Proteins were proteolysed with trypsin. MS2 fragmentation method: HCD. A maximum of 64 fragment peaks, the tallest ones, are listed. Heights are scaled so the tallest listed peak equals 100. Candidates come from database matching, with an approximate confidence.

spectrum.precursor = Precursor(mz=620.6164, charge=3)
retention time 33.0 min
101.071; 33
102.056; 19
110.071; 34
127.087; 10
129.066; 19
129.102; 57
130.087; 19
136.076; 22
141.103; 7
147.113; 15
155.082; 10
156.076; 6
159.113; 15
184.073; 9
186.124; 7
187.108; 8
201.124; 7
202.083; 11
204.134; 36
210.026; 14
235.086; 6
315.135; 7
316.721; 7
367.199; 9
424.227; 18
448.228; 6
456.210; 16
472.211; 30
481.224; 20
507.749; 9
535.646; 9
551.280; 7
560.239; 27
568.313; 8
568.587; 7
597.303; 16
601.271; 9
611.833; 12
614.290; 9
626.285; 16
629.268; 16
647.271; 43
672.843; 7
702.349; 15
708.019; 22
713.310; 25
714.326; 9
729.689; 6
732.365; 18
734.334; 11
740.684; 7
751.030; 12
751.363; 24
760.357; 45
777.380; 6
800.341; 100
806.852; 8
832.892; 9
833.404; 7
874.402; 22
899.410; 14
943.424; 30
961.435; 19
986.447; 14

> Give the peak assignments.
800.341 [y8], 129.102 [y1-H2O], 760.357 [b7], 647.271 [b6], 204.134 [y2], 943.424 [b9-H2O], 472.211 [b9-H2O 2+], 560.239 [b5], 713.310 [y7], 874.402 [b8], 136.076 [Imm-Y], 481.224 [b9 2+], 961.435 [b9], 130.087 [y1-NH3], 424.227 [y4], 732.365 [a7], 629.268 [b6-H2O], 626.285 [y6], 147.113 [y1], 899.410 [y9], 986.447 [y10], 202.083 [int. SN], 184.073 [int. SN-H2O], 367.199 [y3], 187.108 [y2-NH3], 315.135 [b6-H2O 2+], 201.124 [int. SL], 186.124 [y2-H2O], 568.587 [y17 3+]

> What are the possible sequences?
RSSNDSLNSVSSSDGYGK
Probability: 99%
Also possible: none in contention